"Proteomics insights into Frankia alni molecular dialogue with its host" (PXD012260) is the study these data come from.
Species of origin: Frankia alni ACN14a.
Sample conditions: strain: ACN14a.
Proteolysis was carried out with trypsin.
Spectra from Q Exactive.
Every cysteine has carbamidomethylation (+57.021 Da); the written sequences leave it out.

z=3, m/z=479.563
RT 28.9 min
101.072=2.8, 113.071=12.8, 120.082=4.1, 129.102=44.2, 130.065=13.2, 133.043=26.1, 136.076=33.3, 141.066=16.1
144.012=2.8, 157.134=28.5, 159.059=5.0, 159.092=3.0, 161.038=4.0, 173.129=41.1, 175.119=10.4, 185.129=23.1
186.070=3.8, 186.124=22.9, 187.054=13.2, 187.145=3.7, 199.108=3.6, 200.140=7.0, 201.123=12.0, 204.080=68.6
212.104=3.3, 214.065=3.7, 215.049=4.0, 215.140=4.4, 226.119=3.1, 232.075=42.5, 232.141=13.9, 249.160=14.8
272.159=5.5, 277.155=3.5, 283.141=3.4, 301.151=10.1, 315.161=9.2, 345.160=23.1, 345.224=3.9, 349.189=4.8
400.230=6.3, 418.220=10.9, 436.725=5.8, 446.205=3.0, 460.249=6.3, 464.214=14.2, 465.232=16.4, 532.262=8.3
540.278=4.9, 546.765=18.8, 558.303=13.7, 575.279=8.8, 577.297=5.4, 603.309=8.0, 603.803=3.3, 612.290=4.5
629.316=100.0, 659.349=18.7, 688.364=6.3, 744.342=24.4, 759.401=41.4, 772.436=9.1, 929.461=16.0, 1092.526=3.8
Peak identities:
y1 +R 175.119
y2 +G 232.141
y3 +W 418.220
y4 +N 532.262
y5 +P 629.316
y5^2 315.161
y6 +D 744.342
y7^2 +K 436.725
y8 +G 929.461
y8^2 465.232
y9 +Y 1092.526
y9^2 546.765
y10^2 +L 603.309
b2 +CA 232.075
b3 +L 345.160
y5-NH3 612.290
b2-H2O 214.065
a1 133.043
a2 204.080
int(GK) 186.124
int(PN) 212.104
int(LY-CO) 249.160
int(LY) 277.155
int(GKD) 301.151
int(YGK) 349.189
int(YGKD) 464.214
immonium Y 136.076
immonium W 159.092
Ranked matches: {"CALYGKDPNWGR": "almost certain"}
Modifications: only the fixed ones
Matched intensity: 57%
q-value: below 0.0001
Species: Frankia alni
Measured neutral mass: 1435.667 Da
Stretches of unproven order: C1-A2
Looks chimeric with: ALLTGTPAGR (2+, m/z 478.78): b2 185.129, y4 400.230, y6 558.303, y7 659.349, y8 772.436